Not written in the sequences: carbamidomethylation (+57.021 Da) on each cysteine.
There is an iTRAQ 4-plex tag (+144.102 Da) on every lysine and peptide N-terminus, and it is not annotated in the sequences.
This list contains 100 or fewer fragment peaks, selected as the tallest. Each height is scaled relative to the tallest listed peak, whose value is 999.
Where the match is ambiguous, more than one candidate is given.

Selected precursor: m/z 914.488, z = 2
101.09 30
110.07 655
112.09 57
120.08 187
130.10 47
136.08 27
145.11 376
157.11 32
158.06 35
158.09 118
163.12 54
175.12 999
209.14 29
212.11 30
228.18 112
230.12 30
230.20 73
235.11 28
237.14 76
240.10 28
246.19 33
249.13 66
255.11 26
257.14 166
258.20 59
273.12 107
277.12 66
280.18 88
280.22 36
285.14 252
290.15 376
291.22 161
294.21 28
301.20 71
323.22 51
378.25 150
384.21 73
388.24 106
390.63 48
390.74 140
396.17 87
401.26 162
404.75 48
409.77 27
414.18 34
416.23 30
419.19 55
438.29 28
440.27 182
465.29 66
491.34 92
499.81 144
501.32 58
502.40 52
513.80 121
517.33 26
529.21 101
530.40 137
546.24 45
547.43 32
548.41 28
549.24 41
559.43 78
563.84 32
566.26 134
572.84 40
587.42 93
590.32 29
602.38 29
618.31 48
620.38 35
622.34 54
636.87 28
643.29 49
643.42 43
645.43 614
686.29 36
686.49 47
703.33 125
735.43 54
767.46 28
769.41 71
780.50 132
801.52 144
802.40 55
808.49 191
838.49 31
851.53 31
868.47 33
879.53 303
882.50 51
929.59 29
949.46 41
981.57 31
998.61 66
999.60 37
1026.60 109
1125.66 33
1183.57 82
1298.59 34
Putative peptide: LKDYAFVHFEDR
Probability correct: 99%
Modified residues: only the fixed ones; Molecular formula: C80[13C]6H126N20[15N]2O22; Backbone bonds with an ion: 11 of 11; Taxon: Homo sapiens; Order not shown by the fragments: none
Ions assigned:
| m/z | ion |
|---|---|
| 175.12 | y1 |
| 110.07 | imm. H |
| 645.43 | b3 |
| 290.15 | y2 |
| 145.11 | intact tag |
| 879.53 | b5 |
| 285.14 | internal HF |
| 808.49 | b4 |
| 120.08 | imm. F |
| 257.14 | internal HF-28 |
| 530.40 | b2 |
| 566.26 | y4 |
| 780.50 | a4 |
| 703.33 | y5 |
| 513.80 | b6(2+) |
| 158.09 | y1-17 |
| 1026.60 | b6 |
| 273.12 | y2-17 |
| 388.24 | internal KD |
| 529.21 | internal HFED |
| 396.17 | internal HFE-18 |
| 1183.57 | y9 |
| 237.14 | internal VH |
| 230.20 | a1 |
| 384.21 | internal FVH |
| 277.12 | internal FE |
| 249.13 | internal FE-28 |
| 998.61 | a6 |
| 258.20 | b1 |
| 112.09 | imm. R-17 |
| 802.40 | y6 |
| 419.19 | y3 |
| 622.34 | internal KDYA |
| 502.40 | a2 |
| 949.46 | y7 |
| 549.24 | y4-17 |
| 999.60 | a6 M+1 |
| 686.29 | y5-17 |
| 1298.59 | y10 |
| 414.18 | internal HFE |
| 1125.66 | b7 |
| 157.11 | y1-18 |
| 851.53 | a5 |
| 209.14 | internal VH-28 |
| 235.11 | internal YA |
| 136.08 | imm. Y |

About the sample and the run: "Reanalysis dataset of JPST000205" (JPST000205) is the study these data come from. The sample under study is from Homo sapiens. Experimental condition: strain: HCT116; material: cells; health: colorectal cancer; itraq mix: metastatic clone (116, 117) vs non-metastatic parent clone (114, 115). enzyme=trypsin. Instrument of acquisition: LTQ Orbitrap Velos.